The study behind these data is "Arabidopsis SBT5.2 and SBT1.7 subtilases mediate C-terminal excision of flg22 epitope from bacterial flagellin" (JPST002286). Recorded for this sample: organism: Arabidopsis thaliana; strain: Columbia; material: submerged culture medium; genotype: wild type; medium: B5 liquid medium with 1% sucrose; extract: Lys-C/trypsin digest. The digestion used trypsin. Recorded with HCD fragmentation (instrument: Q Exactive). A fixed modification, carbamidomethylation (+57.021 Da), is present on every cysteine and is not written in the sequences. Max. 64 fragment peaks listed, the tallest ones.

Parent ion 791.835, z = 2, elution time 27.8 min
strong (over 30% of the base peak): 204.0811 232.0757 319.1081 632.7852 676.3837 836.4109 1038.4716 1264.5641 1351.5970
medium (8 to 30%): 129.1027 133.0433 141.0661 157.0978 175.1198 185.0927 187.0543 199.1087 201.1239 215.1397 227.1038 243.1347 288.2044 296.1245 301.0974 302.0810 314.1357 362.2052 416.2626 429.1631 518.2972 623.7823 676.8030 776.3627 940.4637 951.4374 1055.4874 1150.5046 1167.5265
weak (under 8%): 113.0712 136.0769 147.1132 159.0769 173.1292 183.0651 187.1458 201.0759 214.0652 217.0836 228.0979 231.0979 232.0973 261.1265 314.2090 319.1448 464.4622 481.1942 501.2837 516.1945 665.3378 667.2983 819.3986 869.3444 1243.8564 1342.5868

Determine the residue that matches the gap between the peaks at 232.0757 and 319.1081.
Subtraction gives 87.0324, which matches the residue mass of serine (S) (87.0320).

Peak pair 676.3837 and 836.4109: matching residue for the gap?
Delta = 160.0272; match: cysteine (C) with carbamidomethylation (residue mass 160.0306).

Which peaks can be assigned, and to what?
133.04 = a1, 136.08 = Imm-Y, 141.07 = int AS-H2O, 157.10 = int SP-CO, 159.08 = int AS, 175.12 = y1, 185.09 = int SP, 199.11 = int PE-CO, 204.08 = a2, 214.07 = b2-H2O, 217.08 = int ES, 227.10 = int PE, 232.08 = b2, 261.13 = int PY, 288.20 = y2, 296.12 = int SPE-H2O, 301.10 = b3-H2O, 314.14 = int SPE, 319.11 = b3, 416.26 = y3, 429.16 = int PESD, 623.78 = y10-H2O 2+, 632.79 = y10 2+, 667.30 = y11-H2O 2+, 676.38 = y5, 836.41 = y6, 951.44 = y7, 1038.47 = y8, 1264.56 = y10, 1351.60 = y11

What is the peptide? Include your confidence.
1. CASPESDCPYQIR, confident

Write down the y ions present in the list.
y1, y2, y3, y5, y6, y7, y8, y10 and y11.